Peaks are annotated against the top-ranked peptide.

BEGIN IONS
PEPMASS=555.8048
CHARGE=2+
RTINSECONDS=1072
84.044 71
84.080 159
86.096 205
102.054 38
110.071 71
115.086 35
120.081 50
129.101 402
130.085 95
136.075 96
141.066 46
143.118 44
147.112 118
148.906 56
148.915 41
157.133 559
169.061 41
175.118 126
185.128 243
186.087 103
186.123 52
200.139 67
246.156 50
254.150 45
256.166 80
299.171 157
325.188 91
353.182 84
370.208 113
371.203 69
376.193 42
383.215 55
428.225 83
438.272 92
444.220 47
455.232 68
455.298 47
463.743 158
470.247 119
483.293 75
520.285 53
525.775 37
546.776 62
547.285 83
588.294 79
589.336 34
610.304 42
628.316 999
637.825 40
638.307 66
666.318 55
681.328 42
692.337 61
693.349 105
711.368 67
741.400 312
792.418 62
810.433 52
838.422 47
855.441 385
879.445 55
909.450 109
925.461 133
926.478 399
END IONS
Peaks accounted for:
y1	175.118
y2	246.156
y3	383.215
y4	470.247
y6	628.316
y7	741.400
y7^2	371.203
y8	855.441
y8^2	428.225
y9	926.478
y9^2	463.743
y10^2	520.285
b2	185.128
b3	256.166
b4	370.208
b5	483.293
y6-H2O	610.304
y8-NH3	838.422
y9-NH3	909.450
y9-NH3^2	455.232
b4-NH3	353.182
b8-NH3	711.368
a2	157.133
a5	455.298
prec-NH3^2	547.285
int. AN	186.087
int. LAN	299.171
imm L/I	86.096
imm H	110.071
Top hit: ALANLASSHAR, 99%
Elemental formula: C46H79N17O15; Precursor mass error: +0.8 ppm; Cleavages seen: 9 of 10; Measured neutral mass: 1109.595 Da; Order not shown by the fragments: A6-S7

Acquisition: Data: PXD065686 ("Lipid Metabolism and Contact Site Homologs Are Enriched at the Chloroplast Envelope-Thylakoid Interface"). The biological source of the sample is Lathyrus oleraceus. The study asks how lipids move from the chloroplast envelope to the thylakoid membrane, testing for direct membrane contacts. Pea chloroplast membranes were split into inner envelope and thylakoid fractions and then separated on continuous sucrose gradients. Serial gradient fractions were profiled by proteomics to find proteins enriched in an intermediate-density membrane population. Experimental condition: material: chloroplast membrane fraction; extract: sucrose gradient membrane fraction, in-gel tryptic digest. Cleaved with trypsin. Which instrument? Orbitrap Eclipse.